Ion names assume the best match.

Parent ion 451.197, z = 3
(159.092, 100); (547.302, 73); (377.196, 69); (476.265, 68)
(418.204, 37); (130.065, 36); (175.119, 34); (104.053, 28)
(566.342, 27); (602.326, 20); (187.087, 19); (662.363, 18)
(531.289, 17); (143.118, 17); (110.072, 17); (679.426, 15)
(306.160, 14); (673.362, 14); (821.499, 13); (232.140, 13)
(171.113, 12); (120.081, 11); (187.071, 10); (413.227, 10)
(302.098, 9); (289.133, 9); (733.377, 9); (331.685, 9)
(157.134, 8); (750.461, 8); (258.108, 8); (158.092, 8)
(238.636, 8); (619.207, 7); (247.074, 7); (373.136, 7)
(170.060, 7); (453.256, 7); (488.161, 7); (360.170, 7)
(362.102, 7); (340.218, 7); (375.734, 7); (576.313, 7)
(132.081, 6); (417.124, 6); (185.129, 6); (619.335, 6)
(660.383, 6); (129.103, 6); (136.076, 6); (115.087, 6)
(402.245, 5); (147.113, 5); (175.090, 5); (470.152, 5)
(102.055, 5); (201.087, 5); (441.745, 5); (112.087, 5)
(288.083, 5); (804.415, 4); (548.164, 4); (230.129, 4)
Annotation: 175.119 y1 +R, 306.160 y2 +M, 377.196 y3 +A, 476.265 y4 +V, 238.636 y4++, 547.302 y5 +A, 733.377 y6 +W, 804.415 y7 +A, 247.074 b2 +MD, 362.102 b3 +D, 548.164 b5 +GE, 619.207 b6 +A, 158.092 y1-NH3, 289.133 y2-NH3, 360.170 y3-NH3, 143.118 internal AV-CO, 171.113 internal AV, 187.071 internal GE, 201.087 internal EA, 258.108 internal GEA, 288.083 internal DDG, 302.098 internal DGE, 373.136 internal DGEA, 417.124 internal DDGE, 102.055 Imm-E, 104.053 Imm-M, 112.087 Imm-R-NH3, 159.092 Imm-W
Ranking: {"MDDGEAWAVAMR": "confident, 99%"}
Modifications: none
Theoretical neutral mass: 1350.5697 Da
Bonds covered: 9 of 11
From protein: Membrane protein involved in aromatic hydrocarbon degradation (Pden_0590, A1AZK8)
Location: 369-380
Order not fixed by the main ion series: M1-D2, G4-E5
Looks chimeric with: QRPAILAALGEGR, charge 3, m/z 451.26; its peaks: 232.140 y2, 418.204 y4, 453.256 b4, 531.289 y5, 566.342 b5, 602.326 y6, 673.362 y7, 679.426 b6, 750.461 b7, 821.499 b8

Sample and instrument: Sample organism: Paracoccus denitrificans SD1. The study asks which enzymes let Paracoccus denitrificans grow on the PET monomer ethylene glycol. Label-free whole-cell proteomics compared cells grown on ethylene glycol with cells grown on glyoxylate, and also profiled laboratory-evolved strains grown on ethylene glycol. Experimental condition: material: cells. Cleaved with trypsin. Spectra were acquired by HCD fragmentation; the instrument was Orbitrap Exploris 480.